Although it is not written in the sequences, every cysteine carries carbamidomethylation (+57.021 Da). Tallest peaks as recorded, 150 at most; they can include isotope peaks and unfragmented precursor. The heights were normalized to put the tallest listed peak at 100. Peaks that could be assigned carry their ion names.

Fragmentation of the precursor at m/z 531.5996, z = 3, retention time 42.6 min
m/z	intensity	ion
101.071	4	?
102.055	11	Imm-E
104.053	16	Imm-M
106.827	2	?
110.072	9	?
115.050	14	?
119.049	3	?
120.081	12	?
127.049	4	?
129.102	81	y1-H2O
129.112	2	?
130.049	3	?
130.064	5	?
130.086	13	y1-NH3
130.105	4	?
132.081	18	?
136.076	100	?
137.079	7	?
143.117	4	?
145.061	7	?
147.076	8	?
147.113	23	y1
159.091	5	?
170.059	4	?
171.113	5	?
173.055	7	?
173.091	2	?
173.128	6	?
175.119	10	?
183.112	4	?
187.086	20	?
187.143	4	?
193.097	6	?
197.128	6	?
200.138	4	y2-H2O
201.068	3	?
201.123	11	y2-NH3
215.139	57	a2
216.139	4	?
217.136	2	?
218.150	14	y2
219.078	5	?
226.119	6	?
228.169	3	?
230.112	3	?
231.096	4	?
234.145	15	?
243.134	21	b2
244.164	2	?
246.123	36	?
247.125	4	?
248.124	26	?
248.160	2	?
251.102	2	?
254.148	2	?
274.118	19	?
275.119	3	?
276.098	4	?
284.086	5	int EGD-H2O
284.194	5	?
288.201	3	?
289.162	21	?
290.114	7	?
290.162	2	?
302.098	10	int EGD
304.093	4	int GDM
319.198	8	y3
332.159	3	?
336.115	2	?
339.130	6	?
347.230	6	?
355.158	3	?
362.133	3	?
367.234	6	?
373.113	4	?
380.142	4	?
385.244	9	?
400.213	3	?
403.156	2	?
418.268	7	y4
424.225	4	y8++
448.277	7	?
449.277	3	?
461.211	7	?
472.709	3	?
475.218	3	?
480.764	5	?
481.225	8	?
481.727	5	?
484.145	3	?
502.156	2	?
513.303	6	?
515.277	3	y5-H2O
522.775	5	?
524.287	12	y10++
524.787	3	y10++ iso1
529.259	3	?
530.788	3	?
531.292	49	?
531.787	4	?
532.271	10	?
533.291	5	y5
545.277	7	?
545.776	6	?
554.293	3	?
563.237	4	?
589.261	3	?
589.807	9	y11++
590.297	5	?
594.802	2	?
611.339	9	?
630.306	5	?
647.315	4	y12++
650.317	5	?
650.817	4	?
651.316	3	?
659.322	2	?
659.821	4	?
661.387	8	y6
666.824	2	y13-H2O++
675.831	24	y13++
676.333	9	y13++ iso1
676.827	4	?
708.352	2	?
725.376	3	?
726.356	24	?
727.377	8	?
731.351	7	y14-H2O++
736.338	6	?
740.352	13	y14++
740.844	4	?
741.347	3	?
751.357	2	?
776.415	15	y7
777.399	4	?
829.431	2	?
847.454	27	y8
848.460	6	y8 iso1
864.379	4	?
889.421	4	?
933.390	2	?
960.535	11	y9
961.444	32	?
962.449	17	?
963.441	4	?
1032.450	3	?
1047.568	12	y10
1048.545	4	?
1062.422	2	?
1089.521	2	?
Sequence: LEGDMSLADKDVTAK (0.99)
Elemental formula: C66H113N17O26S
Theoretical neutral mass: 1591.7763 Da
Precursor mass error: +0.4 ppm
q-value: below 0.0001
Species: Homo sapiens
Observed mass: 1591.777 Da
Order not fixed by the main ion series: none

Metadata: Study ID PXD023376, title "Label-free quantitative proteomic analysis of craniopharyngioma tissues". The sample originates from Homo sapiens. Experimental condition: material: tumor tissue; clinical group: papillary craniopharyngioma. Digestion: trypsin. MS2 spectra: HCD, acquired on Q Exactive Plus.